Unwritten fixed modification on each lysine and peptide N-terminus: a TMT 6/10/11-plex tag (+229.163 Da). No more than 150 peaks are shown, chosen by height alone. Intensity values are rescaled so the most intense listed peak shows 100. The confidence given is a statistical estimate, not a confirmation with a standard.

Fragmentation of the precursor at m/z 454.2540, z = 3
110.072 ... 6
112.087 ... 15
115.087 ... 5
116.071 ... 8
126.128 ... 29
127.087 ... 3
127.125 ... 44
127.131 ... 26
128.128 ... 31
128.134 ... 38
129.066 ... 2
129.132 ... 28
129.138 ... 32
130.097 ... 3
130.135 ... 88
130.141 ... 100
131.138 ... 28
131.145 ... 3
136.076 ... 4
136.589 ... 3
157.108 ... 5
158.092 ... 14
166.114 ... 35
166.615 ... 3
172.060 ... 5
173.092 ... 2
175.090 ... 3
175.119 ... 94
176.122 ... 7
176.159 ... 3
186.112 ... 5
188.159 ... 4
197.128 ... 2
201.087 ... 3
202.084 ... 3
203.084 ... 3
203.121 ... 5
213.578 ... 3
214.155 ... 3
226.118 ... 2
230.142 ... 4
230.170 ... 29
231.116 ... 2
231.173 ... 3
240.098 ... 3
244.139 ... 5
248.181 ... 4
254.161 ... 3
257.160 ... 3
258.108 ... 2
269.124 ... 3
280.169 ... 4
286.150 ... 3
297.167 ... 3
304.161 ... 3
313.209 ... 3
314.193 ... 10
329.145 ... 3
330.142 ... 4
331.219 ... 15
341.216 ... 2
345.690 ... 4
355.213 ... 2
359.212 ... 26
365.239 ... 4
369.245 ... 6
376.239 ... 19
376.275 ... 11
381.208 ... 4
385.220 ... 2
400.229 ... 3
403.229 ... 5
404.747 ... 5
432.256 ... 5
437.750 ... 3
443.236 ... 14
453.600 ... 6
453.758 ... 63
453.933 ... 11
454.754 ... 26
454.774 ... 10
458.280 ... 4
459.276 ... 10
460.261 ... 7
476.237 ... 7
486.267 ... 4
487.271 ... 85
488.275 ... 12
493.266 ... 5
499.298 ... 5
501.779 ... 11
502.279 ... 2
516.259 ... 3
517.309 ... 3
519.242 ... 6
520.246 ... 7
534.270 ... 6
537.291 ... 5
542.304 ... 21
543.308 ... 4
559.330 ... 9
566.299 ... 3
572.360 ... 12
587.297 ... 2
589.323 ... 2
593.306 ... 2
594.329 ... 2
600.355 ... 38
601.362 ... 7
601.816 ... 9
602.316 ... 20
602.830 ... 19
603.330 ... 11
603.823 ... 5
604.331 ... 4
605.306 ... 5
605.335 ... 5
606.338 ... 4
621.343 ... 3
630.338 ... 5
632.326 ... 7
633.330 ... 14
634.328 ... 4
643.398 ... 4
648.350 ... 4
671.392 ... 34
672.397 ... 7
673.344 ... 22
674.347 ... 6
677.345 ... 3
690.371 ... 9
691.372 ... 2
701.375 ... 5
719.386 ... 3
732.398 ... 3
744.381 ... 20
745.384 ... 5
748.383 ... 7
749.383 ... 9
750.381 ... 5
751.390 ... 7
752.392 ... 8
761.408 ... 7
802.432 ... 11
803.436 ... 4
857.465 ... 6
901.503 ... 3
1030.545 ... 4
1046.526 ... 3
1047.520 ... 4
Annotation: y1 +R at 175.119; y2 +R at 331.219; y2^2+ at 166.114; y3 +E at 460.261; y4 +V at 559.330; y4^2+ at 280.169; y5 +M at 690.371; y5^2+ at 345.690; y6 +A at 761.408; y6^2+ at 381.208; y7^2+ +L at 437.750; y8^2+ +Q at 501.779; b1 +E at 359.212; b2 +Q at 487.271; b3 +L at 600.355; b4 +A at 671.392; b5 +M at 802.432; b6 +V at 901.503; b7 +E at 1030.545; y1-18 at 157.108; y1-17 at 158.092; y2-18 at 313.209; y2-17 at 314.193; y3-17 at 443.236; y4-17 at 542.304; y5-17 at 673.344; y6-17 at 744.381; y7-17 at 857.465; y8-17^2+ at 493.266; a2 at 459.276; a3 at 572.360; a4 at 643.398; int. AM-28 at 175.090; int. AM at 203.084; int. MV-28 at 203.121; int. MV at 231.116; int. ER at 286.150; int. VER at 385.220; int. MVER at 516.259; imm R-17 at 112.087; cleaved tag at 230.170; reporter at 126.128; reporter at 127.125; reporter at 127.131; reporter at 128.128; reporter at 128.134; reporter at 129.132; reporter at 129.138; reporter at 130.135; reporter at 130.141; reporter at 131.138; reporter at 131.145; y2^2+ isotope at 166.615; y1 isotope at 176.122; cleaved tag isotope at 231.173; b2 isotope at 488.275; y8^2+ isotope at 502.279; y4-17 isotope at 543.308; b3 isotope at 601.362; b4 isotope at 672.397; y5-17 isotope at 674.347; y5 isotope at 691.372; y6-17 isotope at 745.384; b5 isotope at 803.436
Top candidate: EQLAMVERR 99%
Modified residues: only the fixed ones; Calculated mass: 1359.7496 Da; Backbone bonds with an ion: 8 of 8; Precursor neutral mass: 1359.740 Da

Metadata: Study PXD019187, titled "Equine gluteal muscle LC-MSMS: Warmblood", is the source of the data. Material from Equus caballus was analysed. Recorded for this sample: strain: Warmblood; material: gluteus medius muscle; mixed groups: myofibrillar myopathy and control horses in one TMT10 set; extract: RIPA buffer protein extract, tryptic peptides. Protein cleavage by trypsin. The mass spectrometer was Q Exactive HF.